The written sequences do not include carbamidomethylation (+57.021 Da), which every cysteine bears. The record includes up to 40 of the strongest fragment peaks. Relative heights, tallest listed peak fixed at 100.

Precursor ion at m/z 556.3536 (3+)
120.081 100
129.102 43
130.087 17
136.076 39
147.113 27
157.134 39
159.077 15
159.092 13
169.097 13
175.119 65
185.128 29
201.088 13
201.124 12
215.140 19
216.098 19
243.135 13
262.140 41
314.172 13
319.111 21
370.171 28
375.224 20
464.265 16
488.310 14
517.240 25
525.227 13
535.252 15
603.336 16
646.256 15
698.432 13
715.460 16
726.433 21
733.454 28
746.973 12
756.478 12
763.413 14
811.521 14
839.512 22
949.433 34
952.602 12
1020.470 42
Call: ALGRLNTLLATLVRR, fairly high, 90%
Molecular formula: C73H135N25O19
Monoisotopic mass: 1666.0366 Da
Precursor mass error: +1.4 ppm
Cleavages seen: 5 of 14
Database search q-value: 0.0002
Observed mass: 1666.039 Da
Residues whose order the peaks leave open: A1-L2, G3-T7, A10-R14
Ion assignments:
mz,ion
175.12,y1
715.46,y6
185.13,b2
726.43,b7
839.51,b8
952.60,b9
746.97,b14²⁺
698.43,y6-NH3
811.52,y7-NH3
733.45,y13-NH3²⁺
157.13,a2

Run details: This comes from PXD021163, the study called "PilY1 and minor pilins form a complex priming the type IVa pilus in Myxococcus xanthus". The sample was sourced from Myxococcus xanthus DK 1622. The sample: strain: DK1622 derivative. Digestion enzyme: trypsin. The experiment used Q Exactive as its mass spectrometer.